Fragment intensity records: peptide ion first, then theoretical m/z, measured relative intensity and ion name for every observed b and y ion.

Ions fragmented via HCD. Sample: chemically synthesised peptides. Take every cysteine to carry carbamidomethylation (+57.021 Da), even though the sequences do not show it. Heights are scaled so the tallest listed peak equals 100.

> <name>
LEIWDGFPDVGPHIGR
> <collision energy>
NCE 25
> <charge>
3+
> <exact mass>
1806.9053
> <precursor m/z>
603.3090
       mz    I(rel) assignment
  175.119         2        y1
  232.140         8        y2
  241.645         1      y4^2
  243.134       100        b2
  290.172         1      y5^2
  318.682         3      y6^2
  345.224         3        y3
  356.218        26        b3
  368.217        19      y7^2
  425.730         1      y8^2
  474.257        70      y9^2
  482.283         1        y4
  542.297         8        b4
  547.791        14     y10^2
  576.301        41     y11^2
  579.336         7        y5
  633.815        71     y12^2
  636.358        16        y6
  657.324         5        b5
  726.855        78     y13^2
  732.351         1     b13^2
  735.426         7        y7
  783.397        33     y14^2
  847.918         4     y15^2
  850.453         3        y8
  861.414         2        b7
  947.506        34        y9
 1073.494         1        b9
 1094.574         1       y10
 1151.596         3       y11
 1266.623         3       y12

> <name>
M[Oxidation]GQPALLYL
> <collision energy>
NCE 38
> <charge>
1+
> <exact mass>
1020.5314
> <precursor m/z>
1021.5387
       mz    I(rel) assignment
  205.064        27        b2
  295.165        13        y2
  333.123       100        b3
  430.175         7        b4
  501.213        12        b5
  614.297         9        b6

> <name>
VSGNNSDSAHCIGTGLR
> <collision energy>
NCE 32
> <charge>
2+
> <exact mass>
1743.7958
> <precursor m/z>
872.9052
       mz    I(rel) assignment
  175.119        22        y1
  187.108        10        b2
  244.129         2        b3
  288.203         3        y2
  345.224        19        y3
  358.172         8        b4
  446.272        11        y4
  457.237        12      y8^2
  472.215         5        b5
  492.756         3      y9^2
  503.294        88        y5
  536.272        14     y10^2
  559.247         2        b6
  565.220         2     b11^2
  593.785         7     y11^2
  616.378        48        y6
  637.301         9     y12^2
  674.274         7        b7
  694.323        21     y13^2
  751.344        14     y14^2
  776.408       100        y7
  779.855        57     y15^2
  823.371        67     y16^2
  832.343         5        b9
  913.467        98        y8
  969.402        18       b10
  984.504        44        y9
 1071.536        64       y10
 1129.433        14       b11
 1186.563        43       y11
 1242.517        10       b12
 1273.595        43       y12
 1299.538         3       b13
 1387.638        14       y13
 1400.586         3       b14
 1558.703         6       y15
 1570.691         2       b16
 1645.735         3       y16

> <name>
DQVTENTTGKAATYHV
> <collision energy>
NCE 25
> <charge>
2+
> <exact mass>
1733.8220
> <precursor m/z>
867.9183
       mz    I(rel) assignment
  244.093        90        b2
  255.145        70        y2
  343.161        31        b3
  418.208        20        y3
  444.209        21        b4
  519.256        19        y4
  573.251         7        b5
  581.796         6     y11^2
  590.293        16        y5
  646.318        10     y12^2
  661.330        21        y6
  687.294         5        b6
  696.841        55     y13^2
  746.376        45     y14^2
  788.342         9        b7
  789.425         5        y7
  809.379       100     b15^2
  810.405        35     y15^2
  846.447        24        y8
  947.495        23        y9
 1048.542        22       y10
 1145.543        11       b11
 1162.585        32       y11
 1216.580        12       b12
 1291.628        15       y12
 1317.628         4       b13
 1392.675        22       y13
 1480.691         8       b14
 1491.744         5       y14

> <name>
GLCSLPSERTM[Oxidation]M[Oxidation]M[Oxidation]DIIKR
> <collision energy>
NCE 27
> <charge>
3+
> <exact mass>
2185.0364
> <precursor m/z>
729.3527
       mz    I(rel) assignment
  171.113         4        b2
  175.119         3        y1
  331.143         8        b3
  418.175         4        b4
  529.382         2        y4
  531.260         5        b5
  543.261         1      y8^2
  593.785         1      y9^2
  671.836         1     y10^2
  715.344         1        b7
  736.357         2     y11^2
  779.873         2     y12^2
  828.399       100     y13^2
  884.941        11     y14^2
  928.457        24     y15^2
 1000.488         1        b9
 1008.473        11     y16^2

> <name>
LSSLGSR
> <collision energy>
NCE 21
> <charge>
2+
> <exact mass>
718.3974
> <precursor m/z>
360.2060
       mz    I(rel) assignment
  175.119         2        y1
  201.123        38        b2
  216.632         1      y4^2
  260.148         3      y5^2
  262.151         3        y2
  288.155         7        b3
  303.664         2      y6^2
  319.172        66        y3
  401.239         2        b4
  432.257        22        y4
  519.289       100        y5
  606.321        83        y6

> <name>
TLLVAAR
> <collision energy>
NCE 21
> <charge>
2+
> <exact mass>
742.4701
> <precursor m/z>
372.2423
       mz    I(rel) assignment
  175.119         2        y1
  208.634         1      y4^2
  215.139        40        b2
  246.156         2        y2
  265.176         4      y5^2
  317.193        15        y3
  321.719         1      y6^2
  328.223         7        b3
  416.262        33        y4
  427.292         1        b4
  498.329         1        b5
  529.346       100        y5
  642.430         2        y6

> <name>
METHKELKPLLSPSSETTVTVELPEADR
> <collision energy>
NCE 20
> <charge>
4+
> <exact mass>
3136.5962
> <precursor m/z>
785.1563
       mz    I(rel) assignment
  175.119         8        y1
  294.143        14      y5^2
  361.183         7        y3
  515.264         8      y9^2
  587.278       100        y5
  700.362        32        y6
  730.367         7     y13^2
  737.384        24     b20^3
  813.421        33     b22^3
  829.405        55        y7
  851.116        13     b23^3
  869.419         8        b7
  928.473        18        y8
  988.502         8     b27^3
  997.514        15        b8
 1005.514        17     b18^2
 1029.521        30        y9
 1055.048        29     b19^2
 1071.052         9     y20^2
 1105.572        13     b20^2
 1219.628        22     b22^2

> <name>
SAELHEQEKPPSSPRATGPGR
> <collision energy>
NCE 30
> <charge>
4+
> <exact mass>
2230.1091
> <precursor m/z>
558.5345
       mz    I(rel) assignment
  159.076        25        b2
  175.119         8        y1
  288.119        11        b3
  393.879        48     y12^3
  538.262        10        b5
  541.789        60     y11^2
  558.613        25     b15^3
  565.292        13     y16^3
  575.280        13     b10^2
  590.315       100     y12^2
  610.978        41     y17^3
  648.673        21     y18^3
  667.305        11        b6
  667.323        11     b12^2
  691.687        40     y19^3
  715.366        10     y20^3
  718.884         8     y14^2
  847.434        12     y16^2
  924.406        17        b8

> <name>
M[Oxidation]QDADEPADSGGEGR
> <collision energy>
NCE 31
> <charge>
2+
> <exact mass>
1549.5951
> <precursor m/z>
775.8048
       mz    I(rel) assignment
  175.119         3        y1
  232.140        10        y2
  276.101        25        b2
  391.128        20        b3
  462.165        13        b4
  475.226         9        y5
  562.258        22        y6
  577.192        18        b5
  677.285        14        y7
  706.235        10        b6
  748.322         6        y8
  845.375       100        y9
  974.417        31       y10
 1089.444        23       y11
 1160.481        18       y12
 1275.508        25       y13

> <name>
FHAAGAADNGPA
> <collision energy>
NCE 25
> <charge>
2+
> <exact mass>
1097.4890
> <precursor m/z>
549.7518
       mz    I(rel) assignment
  187.108       100        y2
  244.129        32        y3
  278.137         3      b6^2
  285.135        14        b2
  356.172         8        b3
  358.172         4        y4
  427.209        12        b4
  456.702        12     b10^2
  505.228        16     b11^2
  544.236         4        y6
  555.267        21        b6
  626.305        20        b7
  741.331        19        b8
  855.374        16        b9
  912.396        70       b10

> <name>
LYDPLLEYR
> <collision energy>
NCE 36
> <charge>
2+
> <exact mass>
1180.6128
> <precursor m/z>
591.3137
       mz    I(rel) assignment
  175.119         7        y1
  277.155         7        b2
  338.182        21        y2
  392.182         4        b3
  395.727         7      y6^2
  467.225         7        y3
  489.234         1        b4
  580.309        18        y4
  602.318         1        b5
  693.393        12        y5
  790.446       100        y6
  844.445         1        b7
  905.473        20        y7
 1068.536         5        y8

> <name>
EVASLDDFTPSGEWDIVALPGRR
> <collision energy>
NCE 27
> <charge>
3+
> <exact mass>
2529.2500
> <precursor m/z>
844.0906
       mz    I(rel) assignment
  175.119         3        y1
  229.118        24        b2
  243.151         3      y4^2
  300.155        11        b3
  335.211         1      y6^2
  384.746         1      y7^2
  387.187        19        b4
  441.288         2      y8^2
  485.294         4        y4
  498.801         1      y9^2
  500.271         4        b5
  591.841         3     y10^2
  615.298         2        b6
  669.415         1        y6
  684.873         2     y12^2
  728.389         3     y13^2
  730.325         1        b7
  776.915       100     y14^2
  827.439        48     y15^2
  881.568         6        y8
  900.973        41     y16^2
  958.487        39     y17^2
  978.441         2        b9
 1016.000        83     y18^2
 1072.542        29     y19^2
 1116.058        30     y20^2
 1151.577        31     y21^2